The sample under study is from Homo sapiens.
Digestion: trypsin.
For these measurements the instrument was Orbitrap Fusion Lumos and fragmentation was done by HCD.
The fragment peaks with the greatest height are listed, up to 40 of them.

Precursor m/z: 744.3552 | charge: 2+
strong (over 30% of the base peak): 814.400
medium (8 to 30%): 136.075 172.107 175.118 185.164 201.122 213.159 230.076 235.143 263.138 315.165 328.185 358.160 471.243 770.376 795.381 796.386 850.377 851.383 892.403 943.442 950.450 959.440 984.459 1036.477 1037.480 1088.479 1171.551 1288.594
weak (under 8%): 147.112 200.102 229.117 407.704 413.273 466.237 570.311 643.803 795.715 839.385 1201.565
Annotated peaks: 1288.594 (y10+) | 136.075 (immonium Y) | 1088.479 (y8+) | 172.107 (a2+) | 959.440 (y7+) | 796.386 (y6+) | 175.118 (y1+) | 200.102 (b2+) | 1201.565 (y9+)
Ranked matches:
  [Carbamidomethyl]-AASLEYDYETIR (prob. 0.65)
Measured neutral mass: 1486.696 Da